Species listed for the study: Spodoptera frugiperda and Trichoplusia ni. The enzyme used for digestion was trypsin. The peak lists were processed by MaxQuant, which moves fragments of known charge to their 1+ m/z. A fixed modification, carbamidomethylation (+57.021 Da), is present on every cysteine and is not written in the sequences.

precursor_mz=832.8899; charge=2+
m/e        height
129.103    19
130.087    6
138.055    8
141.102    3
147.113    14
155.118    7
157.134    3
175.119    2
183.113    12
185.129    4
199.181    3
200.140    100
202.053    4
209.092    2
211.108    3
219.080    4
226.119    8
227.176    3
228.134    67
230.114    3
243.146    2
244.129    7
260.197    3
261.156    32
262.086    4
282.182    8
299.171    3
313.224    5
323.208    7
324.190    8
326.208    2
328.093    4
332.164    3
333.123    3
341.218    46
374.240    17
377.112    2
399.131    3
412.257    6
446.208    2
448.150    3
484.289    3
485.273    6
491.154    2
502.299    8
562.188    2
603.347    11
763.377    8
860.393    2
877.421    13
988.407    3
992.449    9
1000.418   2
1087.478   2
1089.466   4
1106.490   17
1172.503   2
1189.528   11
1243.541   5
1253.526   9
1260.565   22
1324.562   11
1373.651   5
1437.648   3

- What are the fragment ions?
  * 129.103 = y1-H2O
* 130.087 = y1-NH3
* 147.113 = y1
* 157.134 = int(LA-CO)
* 185.129 = int(LA)
* 199.181 = int(IL-CO)
* 200.140 = a2
* 211.108 = b2-NH3
* 219.080 = int(AM[+15.9949])
* 227.176 = int(IL)
* 228.134 = b2
* 230.114 = int(TQ)
* 243.146 = y2-H2O
* 244.129 = y2-NH3
* 261.156 = y2
* 262.086 = int(M[+15.9949]N)
* 313.224 = a3
* 323.208 = b3-H2O
* 324.190 = b3-NH3
* 332.164 = int(LAM[+15.9949])
* 333.123 = int(AM[+15.9949]N)
* 341.218 = b3
* 374.240 = y3
* 377.112 = int(M[+15.9949]ND)
* 412.257 = b4
* 446.208 = int(LAM[+15.9949]N)
* 448.150 = int(AM[+15.9949]ND)
* 484.289 = y4-H2O
* 485.273 = y4-NH3
* 491.154 = int(M[+15.9949]NDN)
* 502.299 = y4
* 603.347 = y5
* 763.377 = y6
* 860.393 = y7-NH3
* 877.421 = y7
* 992.449 = y8
* 1089.466 = y9-NH3
* 1106.490 = y9
* 1189.528 = y10-CH4SO
* 1253.526 = y10
* 1260.565 = y11-CH4SO
* 1324.562 = y11
* 1373.651 = y12-CH4SO
* 1437.648 = y12

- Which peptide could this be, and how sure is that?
  NILAM[+15.9949]NDNCTQLNK
Probability: 99%

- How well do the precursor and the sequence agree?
  The m/z should be 832.8902 in theory, so the error is -0.3 ppm.

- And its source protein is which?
  SFRICE_007223 (SFRICE_007223, A0A2H1VJ85, Spodoptera frugiperda), residues 45 to 58.